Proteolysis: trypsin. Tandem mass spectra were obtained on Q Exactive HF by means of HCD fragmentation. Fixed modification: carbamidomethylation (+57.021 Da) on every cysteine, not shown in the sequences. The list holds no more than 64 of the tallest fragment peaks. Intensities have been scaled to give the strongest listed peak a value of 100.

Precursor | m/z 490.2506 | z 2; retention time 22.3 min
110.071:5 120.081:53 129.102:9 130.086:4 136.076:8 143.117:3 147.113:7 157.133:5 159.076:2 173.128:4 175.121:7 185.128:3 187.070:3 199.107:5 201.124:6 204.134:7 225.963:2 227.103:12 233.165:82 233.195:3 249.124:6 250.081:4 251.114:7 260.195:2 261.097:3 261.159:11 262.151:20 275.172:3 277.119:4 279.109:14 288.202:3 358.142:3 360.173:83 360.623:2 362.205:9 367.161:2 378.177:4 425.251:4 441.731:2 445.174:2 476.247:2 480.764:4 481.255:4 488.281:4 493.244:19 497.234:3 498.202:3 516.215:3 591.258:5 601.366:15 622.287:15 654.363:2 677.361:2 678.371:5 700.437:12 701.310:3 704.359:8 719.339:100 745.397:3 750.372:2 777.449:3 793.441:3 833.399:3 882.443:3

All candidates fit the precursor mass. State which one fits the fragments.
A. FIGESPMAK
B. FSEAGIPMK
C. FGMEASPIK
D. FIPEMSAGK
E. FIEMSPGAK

It's D: FIPEMSAGK. Matched b and y fragment ions: 5 for A, 4 for B, 3 for C, 9 for D and 6 for E.

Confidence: 99%
Explained peaks: 120.08 -> immonium F, 129.10 -> y1-H2O, 130.09 -> y1-NH3, 147.11 -> y1, 159.08 -> internal-SA, 199.11 -> internal-PE-CO, 204.13 -> y2, 227.10 -> internal-PE, 233.17 -> a2, 261.16 -> b2, 275.17 -> y3, 358.14 -> internal-PEM, 360.17 -> y7²⁺, 362.21 -> y4, 445.17 -> internal-PEMS, 493.24 -> y5, 516.22 -> internal-PEMSA, 622.29 -> y6, 719.34 -> y7